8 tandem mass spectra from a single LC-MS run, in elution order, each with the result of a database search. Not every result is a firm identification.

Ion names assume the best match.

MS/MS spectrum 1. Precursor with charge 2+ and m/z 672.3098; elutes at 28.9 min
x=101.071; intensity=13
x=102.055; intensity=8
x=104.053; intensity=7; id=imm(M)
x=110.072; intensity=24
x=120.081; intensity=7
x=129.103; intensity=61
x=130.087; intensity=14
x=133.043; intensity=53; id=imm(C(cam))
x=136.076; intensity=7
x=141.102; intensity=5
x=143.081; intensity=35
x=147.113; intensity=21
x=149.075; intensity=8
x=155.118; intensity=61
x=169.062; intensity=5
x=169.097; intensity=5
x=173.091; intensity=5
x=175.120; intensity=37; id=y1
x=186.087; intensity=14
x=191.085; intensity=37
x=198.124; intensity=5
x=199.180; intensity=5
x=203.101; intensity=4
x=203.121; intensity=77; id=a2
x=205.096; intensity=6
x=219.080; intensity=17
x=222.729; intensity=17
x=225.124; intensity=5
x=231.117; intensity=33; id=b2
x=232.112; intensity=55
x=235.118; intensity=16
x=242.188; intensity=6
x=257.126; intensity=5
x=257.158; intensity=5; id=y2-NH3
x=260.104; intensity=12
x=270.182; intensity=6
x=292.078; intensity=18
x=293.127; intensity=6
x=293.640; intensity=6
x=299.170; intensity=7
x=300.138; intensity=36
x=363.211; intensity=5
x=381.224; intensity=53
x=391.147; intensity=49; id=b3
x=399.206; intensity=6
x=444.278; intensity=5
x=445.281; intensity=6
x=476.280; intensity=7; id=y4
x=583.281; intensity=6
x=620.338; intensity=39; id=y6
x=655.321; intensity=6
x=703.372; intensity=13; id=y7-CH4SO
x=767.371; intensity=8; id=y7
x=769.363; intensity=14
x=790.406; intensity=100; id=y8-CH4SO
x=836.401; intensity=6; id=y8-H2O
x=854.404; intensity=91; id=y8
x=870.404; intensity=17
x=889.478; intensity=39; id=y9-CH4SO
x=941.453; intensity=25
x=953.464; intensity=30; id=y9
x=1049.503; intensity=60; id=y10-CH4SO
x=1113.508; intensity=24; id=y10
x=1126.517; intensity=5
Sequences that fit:
- VMC(+57.02)VSM(+15.99)GSTTVR: 99%
Mass error: +0.5 ppm
Matched intensity: 49%
Taxon: Homo sapiens
Observed mass: 1342.605 Da

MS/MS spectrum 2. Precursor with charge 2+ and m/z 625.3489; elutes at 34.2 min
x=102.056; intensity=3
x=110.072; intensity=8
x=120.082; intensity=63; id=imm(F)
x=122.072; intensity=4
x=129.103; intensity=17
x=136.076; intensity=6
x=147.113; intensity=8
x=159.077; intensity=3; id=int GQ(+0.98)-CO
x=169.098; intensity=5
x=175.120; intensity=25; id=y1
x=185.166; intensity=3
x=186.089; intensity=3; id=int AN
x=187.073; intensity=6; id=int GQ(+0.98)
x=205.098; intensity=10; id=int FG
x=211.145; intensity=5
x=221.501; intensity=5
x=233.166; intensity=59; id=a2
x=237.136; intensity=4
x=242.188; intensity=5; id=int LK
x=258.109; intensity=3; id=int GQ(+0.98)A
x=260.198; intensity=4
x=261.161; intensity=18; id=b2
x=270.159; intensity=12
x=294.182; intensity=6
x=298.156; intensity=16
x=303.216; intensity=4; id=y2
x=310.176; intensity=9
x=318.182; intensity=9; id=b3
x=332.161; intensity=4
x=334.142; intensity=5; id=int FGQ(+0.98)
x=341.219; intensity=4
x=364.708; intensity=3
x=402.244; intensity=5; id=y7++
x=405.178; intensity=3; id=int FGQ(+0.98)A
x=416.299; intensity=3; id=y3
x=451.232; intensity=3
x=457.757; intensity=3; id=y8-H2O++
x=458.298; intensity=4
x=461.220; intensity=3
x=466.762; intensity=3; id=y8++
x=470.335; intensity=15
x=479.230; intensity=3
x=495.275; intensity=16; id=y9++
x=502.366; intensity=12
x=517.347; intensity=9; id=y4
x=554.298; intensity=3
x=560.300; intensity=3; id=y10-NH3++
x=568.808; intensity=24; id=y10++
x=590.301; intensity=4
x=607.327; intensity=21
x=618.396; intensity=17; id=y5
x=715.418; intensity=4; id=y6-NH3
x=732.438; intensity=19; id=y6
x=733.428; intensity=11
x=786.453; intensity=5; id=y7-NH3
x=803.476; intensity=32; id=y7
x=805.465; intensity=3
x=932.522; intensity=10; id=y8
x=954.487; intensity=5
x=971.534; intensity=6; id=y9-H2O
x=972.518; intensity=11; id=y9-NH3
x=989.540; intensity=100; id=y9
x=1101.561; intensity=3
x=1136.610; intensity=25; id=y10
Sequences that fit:
- IFGQ(+0.98)ANTTLKR: 99%
Mass error: +0.5 ppm
Matched intensity: 70%
Taxon: Homo sapiens
Observed mass: 1248.683 Da

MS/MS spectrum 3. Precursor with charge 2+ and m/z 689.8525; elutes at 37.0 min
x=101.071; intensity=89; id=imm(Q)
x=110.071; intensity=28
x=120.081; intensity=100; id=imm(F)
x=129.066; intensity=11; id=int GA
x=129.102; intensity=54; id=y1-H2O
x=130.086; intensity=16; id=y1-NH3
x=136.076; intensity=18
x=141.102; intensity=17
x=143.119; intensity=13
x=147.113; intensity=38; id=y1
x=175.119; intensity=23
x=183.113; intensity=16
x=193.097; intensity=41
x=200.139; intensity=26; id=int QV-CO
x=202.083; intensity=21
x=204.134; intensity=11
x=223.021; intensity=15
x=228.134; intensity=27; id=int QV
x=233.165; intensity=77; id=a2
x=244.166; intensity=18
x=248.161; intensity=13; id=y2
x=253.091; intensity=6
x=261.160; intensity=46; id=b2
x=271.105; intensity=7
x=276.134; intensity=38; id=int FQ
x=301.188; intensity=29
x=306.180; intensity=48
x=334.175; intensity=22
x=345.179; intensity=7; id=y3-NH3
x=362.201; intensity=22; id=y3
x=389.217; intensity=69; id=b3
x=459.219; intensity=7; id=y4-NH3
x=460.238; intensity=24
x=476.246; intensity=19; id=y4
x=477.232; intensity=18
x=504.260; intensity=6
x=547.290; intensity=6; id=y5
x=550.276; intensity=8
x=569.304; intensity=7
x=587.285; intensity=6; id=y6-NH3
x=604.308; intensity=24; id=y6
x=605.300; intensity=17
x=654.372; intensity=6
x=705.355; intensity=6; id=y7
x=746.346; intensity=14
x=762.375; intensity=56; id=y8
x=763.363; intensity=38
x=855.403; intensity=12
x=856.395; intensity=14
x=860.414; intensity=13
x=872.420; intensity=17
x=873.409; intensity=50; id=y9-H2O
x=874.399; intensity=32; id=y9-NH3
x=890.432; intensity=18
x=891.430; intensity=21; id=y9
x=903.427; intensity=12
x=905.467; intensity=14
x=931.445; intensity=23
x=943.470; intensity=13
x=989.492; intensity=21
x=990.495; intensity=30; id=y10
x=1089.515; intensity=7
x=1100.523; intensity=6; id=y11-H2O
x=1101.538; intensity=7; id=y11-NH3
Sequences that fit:
- LFQVQ(+0.98)GTGANNTK: 35%
- LFQVQGTGANNTK at M+1: 30%
- LFQ(+0.98)VQGTGANNTK: 30%
Taxon: Homo sapiens
Observed mass: 1377.690 Da

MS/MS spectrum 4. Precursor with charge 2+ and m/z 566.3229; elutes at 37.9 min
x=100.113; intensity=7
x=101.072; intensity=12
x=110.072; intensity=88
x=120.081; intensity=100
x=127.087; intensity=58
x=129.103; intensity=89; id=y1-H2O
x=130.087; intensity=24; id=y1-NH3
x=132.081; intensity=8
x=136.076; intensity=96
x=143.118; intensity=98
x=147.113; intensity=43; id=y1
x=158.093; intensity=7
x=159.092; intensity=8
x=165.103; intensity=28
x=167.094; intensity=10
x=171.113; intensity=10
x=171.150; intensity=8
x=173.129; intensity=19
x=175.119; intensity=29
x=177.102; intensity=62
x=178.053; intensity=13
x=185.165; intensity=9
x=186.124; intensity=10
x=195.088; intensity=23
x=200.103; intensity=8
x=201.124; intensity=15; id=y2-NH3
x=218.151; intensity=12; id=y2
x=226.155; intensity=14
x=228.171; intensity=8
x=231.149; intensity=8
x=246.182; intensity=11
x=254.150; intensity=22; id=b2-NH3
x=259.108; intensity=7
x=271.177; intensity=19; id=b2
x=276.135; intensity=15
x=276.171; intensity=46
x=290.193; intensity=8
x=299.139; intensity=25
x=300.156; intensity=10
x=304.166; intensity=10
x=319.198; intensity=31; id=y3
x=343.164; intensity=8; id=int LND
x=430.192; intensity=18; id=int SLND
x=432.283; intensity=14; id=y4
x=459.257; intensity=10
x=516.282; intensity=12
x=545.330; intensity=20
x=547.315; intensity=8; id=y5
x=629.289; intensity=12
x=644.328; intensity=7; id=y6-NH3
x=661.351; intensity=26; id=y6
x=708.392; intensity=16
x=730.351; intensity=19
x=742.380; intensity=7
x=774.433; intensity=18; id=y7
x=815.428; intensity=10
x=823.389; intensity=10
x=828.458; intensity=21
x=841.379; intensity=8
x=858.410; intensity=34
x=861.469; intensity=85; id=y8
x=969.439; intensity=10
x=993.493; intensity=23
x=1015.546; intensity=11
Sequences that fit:
- (+43.01)-VKSLNDITAK: 99%
Mass error: +1.5 ppm
Matched intensity: 29%
Taxon: Homo sapiens
Observed mass: 1130.631 Da

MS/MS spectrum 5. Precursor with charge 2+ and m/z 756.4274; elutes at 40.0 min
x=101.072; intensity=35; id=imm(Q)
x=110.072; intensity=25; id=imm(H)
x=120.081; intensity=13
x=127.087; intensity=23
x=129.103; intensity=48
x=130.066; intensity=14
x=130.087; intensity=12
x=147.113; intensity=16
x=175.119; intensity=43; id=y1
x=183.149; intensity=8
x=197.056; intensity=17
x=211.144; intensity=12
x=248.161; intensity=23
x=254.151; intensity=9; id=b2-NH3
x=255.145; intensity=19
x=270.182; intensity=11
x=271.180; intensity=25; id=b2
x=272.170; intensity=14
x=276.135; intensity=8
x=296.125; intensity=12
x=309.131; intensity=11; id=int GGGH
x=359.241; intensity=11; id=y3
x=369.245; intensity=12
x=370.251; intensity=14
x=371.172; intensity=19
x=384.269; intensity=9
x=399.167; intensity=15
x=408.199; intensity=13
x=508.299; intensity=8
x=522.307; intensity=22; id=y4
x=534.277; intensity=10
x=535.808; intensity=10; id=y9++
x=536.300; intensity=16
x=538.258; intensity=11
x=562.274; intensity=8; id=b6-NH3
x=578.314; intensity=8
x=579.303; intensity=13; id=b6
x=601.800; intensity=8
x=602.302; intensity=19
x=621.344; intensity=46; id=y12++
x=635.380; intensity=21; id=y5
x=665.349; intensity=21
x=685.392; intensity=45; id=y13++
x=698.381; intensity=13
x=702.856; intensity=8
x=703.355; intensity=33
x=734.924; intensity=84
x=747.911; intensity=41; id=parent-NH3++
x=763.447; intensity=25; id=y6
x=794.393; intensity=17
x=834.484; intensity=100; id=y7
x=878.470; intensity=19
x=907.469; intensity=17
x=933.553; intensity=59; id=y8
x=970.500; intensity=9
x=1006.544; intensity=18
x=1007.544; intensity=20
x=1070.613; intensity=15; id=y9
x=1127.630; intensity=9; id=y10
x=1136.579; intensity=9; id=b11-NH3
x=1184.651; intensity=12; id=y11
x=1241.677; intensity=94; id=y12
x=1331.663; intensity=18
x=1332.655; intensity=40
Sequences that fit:
- (+43.01)-VKGGGHVAQIYAIR: 99%
Mass error: +2.2 ppm
Matched intensity: 49%
Taxon: Homo sapiens
Observed mass: 1510.840 Da

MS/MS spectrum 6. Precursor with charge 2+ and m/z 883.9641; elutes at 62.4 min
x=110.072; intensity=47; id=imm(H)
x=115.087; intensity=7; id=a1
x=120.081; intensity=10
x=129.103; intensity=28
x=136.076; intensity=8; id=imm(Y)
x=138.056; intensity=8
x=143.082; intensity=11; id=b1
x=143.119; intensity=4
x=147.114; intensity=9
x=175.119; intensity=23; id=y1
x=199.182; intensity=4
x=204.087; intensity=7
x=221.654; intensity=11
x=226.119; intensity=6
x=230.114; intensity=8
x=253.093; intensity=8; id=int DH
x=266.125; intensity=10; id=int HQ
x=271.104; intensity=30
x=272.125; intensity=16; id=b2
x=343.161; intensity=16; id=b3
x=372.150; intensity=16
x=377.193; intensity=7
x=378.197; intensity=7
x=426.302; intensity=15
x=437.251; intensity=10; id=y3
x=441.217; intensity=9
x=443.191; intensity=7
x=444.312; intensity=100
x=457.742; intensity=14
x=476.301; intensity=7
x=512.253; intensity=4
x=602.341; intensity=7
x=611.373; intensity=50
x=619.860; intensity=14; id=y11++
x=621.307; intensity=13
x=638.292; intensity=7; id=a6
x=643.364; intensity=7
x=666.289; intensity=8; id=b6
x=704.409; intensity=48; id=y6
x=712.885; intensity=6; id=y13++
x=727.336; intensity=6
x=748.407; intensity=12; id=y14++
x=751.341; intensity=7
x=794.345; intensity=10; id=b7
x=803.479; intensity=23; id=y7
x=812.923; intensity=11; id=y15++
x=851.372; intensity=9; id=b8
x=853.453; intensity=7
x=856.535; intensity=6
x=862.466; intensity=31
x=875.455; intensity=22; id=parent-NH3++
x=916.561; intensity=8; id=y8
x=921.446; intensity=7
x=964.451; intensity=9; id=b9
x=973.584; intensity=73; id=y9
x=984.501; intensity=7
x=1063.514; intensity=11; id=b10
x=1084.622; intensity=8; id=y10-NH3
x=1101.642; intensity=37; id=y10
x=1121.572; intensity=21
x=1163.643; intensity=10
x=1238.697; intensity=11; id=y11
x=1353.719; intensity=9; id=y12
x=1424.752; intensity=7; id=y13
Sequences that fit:
- (+43.01)-VEAADHQGIVPAVYVR: 99%
Mass error: +1.4 ppm
Matched intensity: 50%
Taxon: Homo sapiens
Observed mass: 1765.914 Da

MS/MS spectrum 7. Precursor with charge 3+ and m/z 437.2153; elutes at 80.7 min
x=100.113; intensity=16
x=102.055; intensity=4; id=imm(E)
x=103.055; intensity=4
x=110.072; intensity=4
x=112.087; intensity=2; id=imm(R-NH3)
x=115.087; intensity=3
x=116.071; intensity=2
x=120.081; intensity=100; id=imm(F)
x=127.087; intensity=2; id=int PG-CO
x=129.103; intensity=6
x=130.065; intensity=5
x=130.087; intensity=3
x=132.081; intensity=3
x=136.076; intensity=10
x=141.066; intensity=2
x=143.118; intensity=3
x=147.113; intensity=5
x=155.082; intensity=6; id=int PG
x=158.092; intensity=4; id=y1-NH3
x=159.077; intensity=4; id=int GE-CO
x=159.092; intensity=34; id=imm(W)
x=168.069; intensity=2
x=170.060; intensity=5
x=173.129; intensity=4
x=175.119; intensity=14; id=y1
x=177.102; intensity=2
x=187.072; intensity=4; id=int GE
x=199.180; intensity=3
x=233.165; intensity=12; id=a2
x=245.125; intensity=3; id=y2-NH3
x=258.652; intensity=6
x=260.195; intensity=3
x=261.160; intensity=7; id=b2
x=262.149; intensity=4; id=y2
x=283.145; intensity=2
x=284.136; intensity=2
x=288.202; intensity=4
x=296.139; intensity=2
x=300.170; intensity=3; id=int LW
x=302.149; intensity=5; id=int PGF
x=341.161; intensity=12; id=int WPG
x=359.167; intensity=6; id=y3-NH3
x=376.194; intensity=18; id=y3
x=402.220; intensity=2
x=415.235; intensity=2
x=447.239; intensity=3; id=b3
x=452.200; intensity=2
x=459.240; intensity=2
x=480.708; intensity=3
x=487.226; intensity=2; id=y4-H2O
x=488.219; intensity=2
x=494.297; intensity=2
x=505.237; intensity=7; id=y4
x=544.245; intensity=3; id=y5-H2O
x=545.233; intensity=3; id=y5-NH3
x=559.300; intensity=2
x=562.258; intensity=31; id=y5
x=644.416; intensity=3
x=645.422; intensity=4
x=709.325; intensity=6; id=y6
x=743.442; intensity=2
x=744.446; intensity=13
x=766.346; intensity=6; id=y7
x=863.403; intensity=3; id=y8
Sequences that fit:
- FLWPGFGENSR: 99%
Mass error: -0.8 ppm
Matched intensity: 69%
Taxon: Homo sapiens
Observed mass: 1308.624 Da

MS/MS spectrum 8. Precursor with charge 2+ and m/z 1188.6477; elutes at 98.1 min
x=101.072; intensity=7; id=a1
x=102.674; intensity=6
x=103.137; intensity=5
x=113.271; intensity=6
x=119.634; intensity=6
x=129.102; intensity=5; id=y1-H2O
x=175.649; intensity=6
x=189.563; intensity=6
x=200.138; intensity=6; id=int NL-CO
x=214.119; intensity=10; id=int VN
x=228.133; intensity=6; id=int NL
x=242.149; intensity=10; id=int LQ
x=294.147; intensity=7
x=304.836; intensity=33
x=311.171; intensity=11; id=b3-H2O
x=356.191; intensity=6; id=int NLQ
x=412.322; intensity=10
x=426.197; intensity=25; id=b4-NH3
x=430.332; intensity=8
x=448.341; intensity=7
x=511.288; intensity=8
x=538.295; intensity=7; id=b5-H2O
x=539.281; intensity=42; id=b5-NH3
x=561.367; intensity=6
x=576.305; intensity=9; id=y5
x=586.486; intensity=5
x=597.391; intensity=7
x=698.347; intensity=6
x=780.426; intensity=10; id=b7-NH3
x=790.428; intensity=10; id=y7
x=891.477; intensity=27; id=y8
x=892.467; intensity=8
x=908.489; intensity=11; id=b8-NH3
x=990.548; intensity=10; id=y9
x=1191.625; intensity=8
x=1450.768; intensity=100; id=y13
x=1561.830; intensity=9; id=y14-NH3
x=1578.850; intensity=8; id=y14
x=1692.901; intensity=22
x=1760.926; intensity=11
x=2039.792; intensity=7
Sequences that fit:
- QTVNLQLQPYSLVTTLNSDLK at M+1: 90%
Matched intensity: 64%
Taxon: Homo sapiens
Observed mass: 2375.281 Da (M+1 peak)

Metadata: The analysed material came from Homo sapiens. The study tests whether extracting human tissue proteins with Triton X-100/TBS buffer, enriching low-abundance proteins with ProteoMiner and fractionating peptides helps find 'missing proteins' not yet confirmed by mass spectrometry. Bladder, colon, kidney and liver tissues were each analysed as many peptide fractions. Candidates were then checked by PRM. Cleaved with trypsin. Tandem mass spectra were obtained by HCD.